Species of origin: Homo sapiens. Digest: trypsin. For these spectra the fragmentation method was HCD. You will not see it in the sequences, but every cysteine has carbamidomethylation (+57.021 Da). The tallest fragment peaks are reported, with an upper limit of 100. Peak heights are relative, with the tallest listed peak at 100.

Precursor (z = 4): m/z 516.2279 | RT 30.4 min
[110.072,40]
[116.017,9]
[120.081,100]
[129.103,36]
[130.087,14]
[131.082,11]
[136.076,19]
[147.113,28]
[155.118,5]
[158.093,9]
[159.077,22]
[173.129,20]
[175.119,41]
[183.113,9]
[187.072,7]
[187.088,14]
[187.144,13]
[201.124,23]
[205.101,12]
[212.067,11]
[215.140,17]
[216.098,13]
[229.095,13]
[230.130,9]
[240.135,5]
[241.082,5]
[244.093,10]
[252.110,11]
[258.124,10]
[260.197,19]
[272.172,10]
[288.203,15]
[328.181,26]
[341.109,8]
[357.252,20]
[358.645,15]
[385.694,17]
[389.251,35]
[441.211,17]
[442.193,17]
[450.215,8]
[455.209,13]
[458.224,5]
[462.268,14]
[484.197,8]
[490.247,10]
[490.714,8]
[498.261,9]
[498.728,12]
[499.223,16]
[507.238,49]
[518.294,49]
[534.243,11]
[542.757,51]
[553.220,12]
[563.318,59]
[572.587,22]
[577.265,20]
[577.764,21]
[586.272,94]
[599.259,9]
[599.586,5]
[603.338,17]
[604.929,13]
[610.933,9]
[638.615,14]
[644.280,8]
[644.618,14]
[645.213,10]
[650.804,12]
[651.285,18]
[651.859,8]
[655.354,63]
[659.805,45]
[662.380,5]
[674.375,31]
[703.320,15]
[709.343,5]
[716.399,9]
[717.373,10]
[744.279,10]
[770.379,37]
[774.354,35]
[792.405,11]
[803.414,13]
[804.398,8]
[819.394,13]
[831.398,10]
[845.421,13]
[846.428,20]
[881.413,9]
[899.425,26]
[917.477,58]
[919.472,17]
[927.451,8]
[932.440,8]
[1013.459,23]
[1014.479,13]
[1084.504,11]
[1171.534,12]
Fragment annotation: y1+ +R (175.119); y2+ +I (288.203); y3+ +T (389.251); y4+ +E (518.294); y5+ +H (655.354); y5++ (328.181); y6+ +D (770.379); y6++ (385.694); y7+ +E (899.425); y7++ (450.215); y8+ +N (1013.459); y8++ (507.238); y9+ +A (1084.504); y9++ (542.757); y10+ +S (1171.534); y10++ (586.272); y11++ +F (659.805); y12++ +V (709.343); y16+++ (644.280); b5+ (645.213); b6+ +V (744.279); y1-NH3+ (158.093); y7-H2O+ (881.413); y7-H2O++ (441.211); y8-NH3++ (498.728); y9-NH3++ (534.243); y10-H2O++ (577.265); y10-NH3++ (577.764); y11-H2O++ (650.804); a2+ (205.101); internal-SA-CO (131.082); internal-SA (159.077); internal-TI-CO (187.144); internal-TI (215.140); internal-NE-CO (216.098); internal-NE (244.093); immonium H (110.072); immonium F (120.081); y16+++ M+1 (644.618)
Peptide: MTN[Deamidated]HCVFSANEDHETIR (confidence 0.98)
Error: +7.0 ppm; Intensity explained: 53%; Bond coverage: 13 of 16; Precursor neutral mass: 2060.882 Da; Residues whose order the peaks leave open: T2-C5